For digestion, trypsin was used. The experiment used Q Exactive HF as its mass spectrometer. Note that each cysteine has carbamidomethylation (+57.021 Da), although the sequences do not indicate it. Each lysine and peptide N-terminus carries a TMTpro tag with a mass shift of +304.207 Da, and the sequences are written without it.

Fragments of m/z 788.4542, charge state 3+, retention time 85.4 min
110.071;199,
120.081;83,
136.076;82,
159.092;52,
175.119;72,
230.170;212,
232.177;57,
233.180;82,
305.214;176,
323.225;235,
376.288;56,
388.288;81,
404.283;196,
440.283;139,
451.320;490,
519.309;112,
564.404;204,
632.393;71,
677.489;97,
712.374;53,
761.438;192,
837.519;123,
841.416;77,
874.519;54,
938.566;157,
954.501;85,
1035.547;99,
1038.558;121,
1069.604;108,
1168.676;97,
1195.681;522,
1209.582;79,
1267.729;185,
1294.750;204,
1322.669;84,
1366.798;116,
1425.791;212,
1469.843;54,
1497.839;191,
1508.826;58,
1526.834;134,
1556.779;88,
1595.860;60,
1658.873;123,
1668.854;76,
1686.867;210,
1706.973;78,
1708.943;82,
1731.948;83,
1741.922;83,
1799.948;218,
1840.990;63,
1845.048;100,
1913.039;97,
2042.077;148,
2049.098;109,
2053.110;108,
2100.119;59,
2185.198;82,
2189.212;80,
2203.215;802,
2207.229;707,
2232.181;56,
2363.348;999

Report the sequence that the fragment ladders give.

Precursor at m/z 788.4542 and 3+, hence neutral mass 2362.341 Da.

y series, reading in from the C-terminus, initial value water plus a proton (19.018):
y1 451.320: +432.302 = K(+304.21)
y2 564.404: +113.084 = L/I
y3 677.489: +113.085 = L/I
y4 837.519: +160.030 = C(+57.02)
y5 938.566: +101.047 = T
y6 1069.604: +131.038 = M
y7 1168.676: +99.072 = V
y? 1845.048: +676.372 = an open gap
Difference between MH+ and the last y ion: 518.30 = a gap that fits D + V, after taking off the terminal +304.21 (order open)

b ladder as read from the N-terminus, with a proton (1.007) as the base:
b1 404.283: +403.276 = V with the terminal +304.21
b2 519.309: +115.026 = D
b? 1195.681: +676.372 = an open gap
b? 1294.750: +99.069 = V
b? 1425.791: +131.041 = M
b? 1526.834: +101.043 = T
b? 1686.867: +160.033 = C(+57.02)
b? 1799.948: +113.081 = L/I
b? 1913.039: +113.091 = L/I
(MH+ - H2O) less the final b ion: 432.30 = K(+304.21)

That gives VD[676.372 Da]VMTCLLK; these steps do not settle the rest. Leu and Ile weigh the same, so both are written L.

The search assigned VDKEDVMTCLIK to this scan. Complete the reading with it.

- K[TMTpro]ED: calculated 676.372, observed 676.372
Peptide mass: 2362.342 Da (calculated).

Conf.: 99%
Annotation:
2363.348 p
1195.681 b5
451.320 y1
1799.948 b10
1425.791 b7
1686.867 b9
1294.750 b6
564.404 y2
404.283 b1
305.214 cleaved tag
938.566 y5
1526.834 b8
1658.873 a9
837.519 y4
519.309 b2
1069.604 y6
1845.048 y10
1913.039 b11
1168.676 y7
677.489 y3
1668.854 b9-H2O
1508.826 b8-H2O
376.288 a1